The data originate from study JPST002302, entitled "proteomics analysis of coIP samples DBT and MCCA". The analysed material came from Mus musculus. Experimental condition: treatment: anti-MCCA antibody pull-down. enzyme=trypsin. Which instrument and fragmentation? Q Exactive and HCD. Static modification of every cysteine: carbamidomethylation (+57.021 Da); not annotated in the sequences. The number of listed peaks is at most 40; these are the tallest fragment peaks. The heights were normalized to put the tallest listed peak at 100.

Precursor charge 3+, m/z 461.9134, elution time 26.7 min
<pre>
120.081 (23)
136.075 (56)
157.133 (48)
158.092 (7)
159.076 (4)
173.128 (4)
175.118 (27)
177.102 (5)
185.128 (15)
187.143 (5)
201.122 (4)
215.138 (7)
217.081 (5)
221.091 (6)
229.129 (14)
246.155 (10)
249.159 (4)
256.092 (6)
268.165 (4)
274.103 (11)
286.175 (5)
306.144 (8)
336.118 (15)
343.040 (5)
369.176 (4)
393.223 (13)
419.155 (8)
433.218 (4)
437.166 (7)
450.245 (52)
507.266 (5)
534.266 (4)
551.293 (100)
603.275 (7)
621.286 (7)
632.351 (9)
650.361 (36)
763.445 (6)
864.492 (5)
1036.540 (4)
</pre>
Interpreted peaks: [(120.081, "F immonium"), (136.075, "Y immonium"), (157.133, "a2"), (158.092, "y1-17"), (159.076, "internal TG"), (173.128, "internal VT-28"), (175.118, "y1"), (185.128, "b2"), (187.143, "internal TL-28"), (201.122, "internal VT"), (215.138, "internal TL"), (217.081, "internal DT"), (221.091, "internal YG"), (229.129, "y2-17"), (246.155, "y2"), (256.092, "internal GDT-18"), (274.103, "internal GDT"), (306.144, "internal TGF"), (336.118, "internal YGD"), (393.223, "y3"), (433.218, "y4-17"), (437.166, "internal YGDT"), (450.245, "y4"), (534.266, "y5-17"), (551.293, "y5"), (603.275, "b6-18"), (621.286, "b6"), (632.351, "y6-18"), (650.361, "y6"), (763.445, "y7"), (864.492, "y8"), (1036.540, "y10")]
Candidate sequences:
- ALYGDTLVTGFAR: firm
Mods: none | Elemental formula: C63H98N16O19 | Precursor mass error: -0.8 ppm | Intensity explained: 93% | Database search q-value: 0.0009 | Source protein: Methylcrotonoyl-CoA carboxylase beta chain, mitochondrial (Mccc2, Q3ULD5) | Measured neutral mass: 1382.718 Da | Stretches of unproven order: A1-L2, G4-D5